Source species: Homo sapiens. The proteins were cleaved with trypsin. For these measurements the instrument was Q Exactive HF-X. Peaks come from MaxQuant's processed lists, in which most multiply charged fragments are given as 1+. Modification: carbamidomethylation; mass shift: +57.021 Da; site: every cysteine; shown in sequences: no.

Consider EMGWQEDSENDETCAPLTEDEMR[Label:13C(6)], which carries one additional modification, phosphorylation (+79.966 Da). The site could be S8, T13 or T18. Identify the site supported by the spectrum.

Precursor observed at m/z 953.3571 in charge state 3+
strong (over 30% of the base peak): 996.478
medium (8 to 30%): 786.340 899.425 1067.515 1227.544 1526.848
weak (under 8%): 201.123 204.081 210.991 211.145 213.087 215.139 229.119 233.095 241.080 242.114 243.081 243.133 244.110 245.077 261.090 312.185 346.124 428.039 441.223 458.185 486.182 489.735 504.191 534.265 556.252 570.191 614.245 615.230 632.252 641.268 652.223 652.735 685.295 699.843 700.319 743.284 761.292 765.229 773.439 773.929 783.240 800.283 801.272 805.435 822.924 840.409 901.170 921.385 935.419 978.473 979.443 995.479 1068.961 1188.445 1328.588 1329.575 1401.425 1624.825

Take y11 at 1328.588 and b11 at 1401.425: this evidence fits S8 and not T13. It is S8, and not T18, that fits y6 at 786.340, y8 at 996.478 and y9 at 1067.515. Site: S8. Peptide: EMGWQEDS[Phospho]ENDETCAPLTEDEMR[Label:13C(6)].

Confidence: firm, 99%
Fragment annotation: y2 at 312.185, y3 at 441.223, y4 at 556.252, y5 at 685.295, y6 at 786.340, y7 at 899.425, y8 at 996.478, y9 at 1067.515, y9^2+ at 534.265, y10 at 1227.544, y11 at 1328.588, b2 at 261.090, b4 at 504.191, b5 at 632.252, b6 at 761.292, b11 at 1401.425, y8-H2O at 978.473, y8-NH3 at 979.443, y8-H2O^2+ at 489.735, b2-H2O at 243.081, b4-H2O at 486.182, b5-H2O at 614.245, b5-NH3 at 615.230, b6-H2O at 743.284, b10-H3PO4 at 1188.445, a2 at 233.095, internal-PL at 211.145, internal-LT at 215.139, internal-GW at 244.110, internal-ED at 245.077, internal-DET at 346.124